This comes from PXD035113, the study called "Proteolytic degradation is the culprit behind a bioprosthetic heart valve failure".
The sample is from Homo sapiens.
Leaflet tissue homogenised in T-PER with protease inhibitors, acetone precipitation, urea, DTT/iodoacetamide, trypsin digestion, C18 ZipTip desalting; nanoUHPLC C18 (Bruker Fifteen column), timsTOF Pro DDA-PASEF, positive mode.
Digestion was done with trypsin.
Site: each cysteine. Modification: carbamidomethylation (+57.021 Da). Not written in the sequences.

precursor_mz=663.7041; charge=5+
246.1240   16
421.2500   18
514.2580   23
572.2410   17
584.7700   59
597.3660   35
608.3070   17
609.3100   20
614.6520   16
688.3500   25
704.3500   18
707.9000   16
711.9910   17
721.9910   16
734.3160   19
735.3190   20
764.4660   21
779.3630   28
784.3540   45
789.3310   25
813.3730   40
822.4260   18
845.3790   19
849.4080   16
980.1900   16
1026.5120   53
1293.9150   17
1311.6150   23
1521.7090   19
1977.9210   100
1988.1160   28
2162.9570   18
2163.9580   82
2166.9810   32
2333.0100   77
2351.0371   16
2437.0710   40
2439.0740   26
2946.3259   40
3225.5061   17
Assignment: WYQMGIVSWGEGCDRDGKYGFYTHVFR (prob. 0.90)
Mods: only the fixed ones
Intensity explained: 37%
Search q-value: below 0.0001
Measured neutral mass: 3313.484 Da
Residues whose order the peaks leave open: W1-I6, S8-W9, G10-E11, G12-Y19, G20-F21, Y22-H24, V25-R27
Matched peaks: y16 1977.9210, y18 2163.9580, y19-NH3 2333.0100, y8 1026.5120, y20 2437.0710, b6 779.3630, y6 822.4260, y3 421.2500, y18³⁺ 721.9910